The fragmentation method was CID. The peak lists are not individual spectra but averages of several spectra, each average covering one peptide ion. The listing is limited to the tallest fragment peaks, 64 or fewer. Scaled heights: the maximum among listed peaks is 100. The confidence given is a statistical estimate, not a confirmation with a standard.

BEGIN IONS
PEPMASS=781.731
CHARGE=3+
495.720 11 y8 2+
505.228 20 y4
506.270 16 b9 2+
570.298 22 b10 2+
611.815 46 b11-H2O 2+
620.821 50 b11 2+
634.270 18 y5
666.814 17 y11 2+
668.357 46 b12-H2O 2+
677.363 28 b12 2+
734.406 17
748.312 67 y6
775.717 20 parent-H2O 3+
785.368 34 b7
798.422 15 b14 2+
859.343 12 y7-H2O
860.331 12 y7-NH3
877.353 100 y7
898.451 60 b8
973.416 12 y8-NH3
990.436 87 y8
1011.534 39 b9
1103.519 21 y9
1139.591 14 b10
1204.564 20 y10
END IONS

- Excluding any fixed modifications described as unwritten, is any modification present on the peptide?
  Nope.

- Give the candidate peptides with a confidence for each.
  IREEAGELIQTLLENEDQSR
Reliability: near certain

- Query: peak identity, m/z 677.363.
  mz=677.363; ion=b12 2+; description=the first 12 residues (IREEAGELIQTL), charge 2+

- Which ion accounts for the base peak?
  The signal at m/z 877.353 corresponds to y7, namely the last 7 residues (ENEDQSR), charge 1+.